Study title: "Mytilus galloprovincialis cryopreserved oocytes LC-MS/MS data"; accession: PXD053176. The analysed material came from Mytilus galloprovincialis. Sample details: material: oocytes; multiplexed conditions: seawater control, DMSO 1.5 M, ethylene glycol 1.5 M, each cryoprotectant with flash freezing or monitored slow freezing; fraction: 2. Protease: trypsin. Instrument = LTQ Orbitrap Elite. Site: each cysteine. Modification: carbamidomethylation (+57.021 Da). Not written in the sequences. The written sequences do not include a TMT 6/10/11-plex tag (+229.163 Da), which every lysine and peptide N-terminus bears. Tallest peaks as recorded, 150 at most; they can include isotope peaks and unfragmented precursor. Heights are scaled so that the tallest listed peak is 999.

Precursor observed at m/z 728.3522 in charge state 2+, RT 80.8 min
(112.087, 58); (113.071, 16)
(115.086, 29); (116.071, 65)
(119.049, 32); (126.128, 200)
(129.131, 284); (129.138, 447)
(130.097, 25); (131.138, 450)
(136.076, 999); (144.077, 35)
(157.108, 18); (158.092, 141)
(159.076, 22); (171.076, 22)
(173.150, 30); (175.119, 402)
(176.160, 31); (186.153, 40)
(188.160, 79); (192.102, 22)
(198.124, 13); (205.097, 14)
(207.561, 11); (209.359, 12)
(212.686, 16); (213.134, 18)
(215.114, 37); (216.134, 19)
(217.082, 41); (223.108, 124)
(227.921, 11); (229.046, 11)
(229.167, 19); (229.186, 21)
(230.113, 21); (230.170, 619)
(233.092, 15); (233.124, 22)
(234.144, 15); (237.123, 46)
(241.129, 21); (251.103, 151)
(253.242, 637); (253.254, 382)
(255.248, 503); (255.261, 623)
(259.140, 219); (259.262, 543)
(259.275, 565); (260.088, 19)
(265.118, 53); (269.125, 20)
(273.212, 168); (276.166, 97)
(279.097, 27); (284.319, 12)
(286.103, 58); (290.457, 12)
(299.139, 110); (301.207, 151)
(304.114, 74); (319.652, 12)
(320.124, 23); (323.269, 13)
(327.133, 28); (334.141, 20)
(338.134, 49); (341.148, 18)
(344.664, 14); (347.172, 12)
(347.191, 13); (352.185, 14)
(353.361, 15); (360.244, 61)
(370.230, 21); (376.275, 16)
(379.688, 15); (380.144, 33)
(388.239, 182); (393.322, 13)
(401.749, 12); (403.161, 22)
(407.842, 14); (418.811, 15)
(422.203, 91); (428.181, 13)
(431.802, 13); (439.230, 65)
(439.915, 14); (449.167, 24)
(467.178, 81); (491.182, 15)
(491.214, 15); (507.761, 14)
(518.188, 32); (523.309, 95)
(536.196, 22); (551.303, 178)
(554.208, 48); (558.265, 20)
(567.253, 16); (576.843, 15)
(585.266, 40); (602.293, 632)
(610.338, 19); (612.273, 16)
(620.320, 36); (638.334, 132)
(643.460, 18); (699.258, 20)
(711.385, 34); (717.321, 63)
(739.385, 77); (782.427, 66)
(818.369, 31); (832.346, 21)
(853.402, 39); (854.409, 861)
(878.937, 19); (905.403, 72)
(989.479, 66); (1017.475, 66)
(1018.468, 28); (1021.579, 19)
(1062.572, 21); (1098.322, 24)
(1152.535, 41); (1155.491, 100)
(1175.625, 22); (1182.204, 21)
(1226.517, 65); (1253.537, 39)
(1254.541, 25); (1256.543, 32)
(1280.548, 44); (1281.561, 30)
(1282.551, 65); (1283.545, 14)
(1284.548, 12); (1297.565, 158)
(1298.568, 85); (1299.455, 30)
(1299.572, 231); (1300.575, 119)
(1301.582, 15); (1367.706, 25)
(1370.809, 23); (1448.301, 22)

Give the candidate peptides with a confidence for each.
ASYSTDYYTR
Estimated confidence: very high

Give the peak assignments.
175.119 (y1); 276.166 (y2); 439.230 (y3); 602.293 (y4); 717.321 (y5); 818.369 (y6); 905.403 (y7); 1155.491 (y9); 301.207 (b1); 388.239 (b2); 551.303 (b3); 638.334 (b4); 739.385 (b5); 854.409 (b6); 1017.475 (b7); 157.108 (y1-H2O); 158.092 (y1-NH3); 259.140 (y2-NH3); 422.203 (y3-NH3); 585.266 (y4-NH3); 370.230 (b2-H2O); 620.320 (b4-H2O); 273.212 (a1); 360.244 (a2); 523.309 (a3); 610.338 (a4); 711.385 (a5); 989.479 (a7); 217.082 (internal TD); 223.108 (internal SY-CO); 233.092 (internal SY-H2O); 237.123 (internal YT-CO); 251.103 (internal SY); 265.118 (internal YT); 279.097 (internal DY); 286.103 (internal STD-H2O); 299.139 (internal YY-CO); 304.114 (internal STD); 320.124 (internal SYS-H2O); 327.133 (internal YY); 338.134 (internal SYS); 380.144 (internal TDY); 428.181 (internal YYT); 467.178 (internal YSTD); 112.087 (R-NH3 immonium); 136.076 (Y immonium); 230.170 (intact tag); 126.128 (reporter ion); 129.131 (reporter ion); 129.138 (reporter ion); 131.138 (reporter ion)